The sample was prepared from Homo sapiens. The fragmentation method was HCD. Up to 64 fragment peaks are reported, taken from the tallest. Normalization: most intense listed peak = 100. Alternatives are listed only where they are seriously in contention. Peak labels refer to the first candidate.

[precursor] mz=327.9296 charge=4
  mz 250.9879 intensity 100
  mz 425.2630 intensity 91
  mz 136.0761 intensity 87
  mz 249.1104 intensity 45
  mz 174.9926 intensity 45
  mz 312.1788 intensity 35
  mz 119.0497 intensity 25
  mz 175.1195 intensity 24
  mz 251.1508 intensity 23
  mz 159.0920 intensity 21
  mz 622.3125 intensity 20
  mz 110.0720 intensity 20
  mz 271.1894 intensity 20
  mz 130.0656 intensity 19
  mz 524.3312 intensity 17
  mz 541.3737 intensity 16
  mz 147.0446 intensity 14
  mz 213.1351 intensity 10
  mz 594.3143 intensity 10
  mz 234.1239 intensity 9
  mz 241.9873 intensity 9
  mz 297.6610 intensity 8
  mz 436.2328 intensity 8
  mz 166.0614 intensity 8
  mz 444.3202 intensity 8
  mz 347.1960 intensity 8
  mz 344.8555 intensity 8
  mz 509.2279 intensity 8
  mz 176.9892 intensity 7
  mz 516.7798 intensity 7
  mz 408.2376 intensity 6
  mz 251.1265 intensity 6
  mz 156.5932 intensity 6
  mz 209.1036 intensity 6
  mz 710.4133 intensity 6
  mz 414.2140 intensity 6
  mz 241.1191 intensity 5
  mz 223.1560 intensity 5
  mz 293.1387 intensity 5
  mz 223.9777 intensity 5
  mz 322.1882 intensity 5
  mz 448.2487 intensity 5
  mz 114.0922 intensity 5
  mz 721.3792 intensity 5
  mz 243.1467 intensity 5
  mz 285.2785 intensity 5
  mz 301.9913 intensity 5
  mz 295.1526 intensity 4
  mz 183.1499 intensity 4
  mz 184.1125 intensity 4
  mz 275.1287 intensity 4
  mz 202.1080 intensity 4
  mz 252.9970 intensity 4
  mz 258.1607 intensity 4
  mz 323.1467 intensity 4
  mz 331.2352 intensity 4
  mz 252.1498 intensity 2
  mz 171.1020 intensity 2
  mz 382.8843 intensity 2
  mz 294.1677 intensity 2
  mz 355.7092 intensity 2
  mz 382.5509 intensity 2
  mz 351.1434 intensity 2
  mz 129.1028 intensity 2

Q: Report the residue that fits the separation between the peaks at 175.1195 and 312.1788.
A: The spacing of 137.0593 matches histidine (H), whose residue mass is 137.0589.

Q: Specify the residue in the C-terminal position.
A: Arginine, R.

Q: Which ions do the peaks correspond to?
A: 110.0720 (immonium H) | 136.0761 (immonium Y) | 156.5932 (y2++) | 159.0920 (immonium W) | 175.1195 (y1) | 209.1036 (HA internal) | 213.1351 (y3++) | 223.1560 (LH-CO internal) | 234.1239 (b4-H2O++) | 251.1508 (LH internal) | 294.1677 (y2-H2O) | 295.1526 (y2-NH3) | 312.1788 (y2) | 322.1882 (LHA internal) | 323.1467 (HAN internal) | 344.8555 (y8+++) | 347.1960 (y5-NH3++) | 355.7092 (y5++) | 382.5509 (y9+++) | 382.8843 (y9+++ isotope) | 408.2376 (y3-NH3) | 414.2140 (b3) | 425.2630 (y3) | 436.2328 (LHAN internal) | 448.2487 (y7++) | 509.2279 (HANW internal) | 516.7798 (y8++) | 524.3312 (y4) | 710.4133 (y5)

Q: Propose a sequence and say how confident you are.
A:
#1 YLHANWVLHR (99%)

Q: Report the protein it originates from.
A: Cyclin-dependent kinase 8 (CDK8, P49336), residues 141 to 150 (other genes whose proteins hold it: 1).

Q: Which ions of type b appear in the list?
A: b3.

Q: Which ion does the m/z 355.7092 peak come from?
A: You are looking at y5++ at m/z 355.7092, which corresponds to the last 5 residues (WVLHR), charge 2+.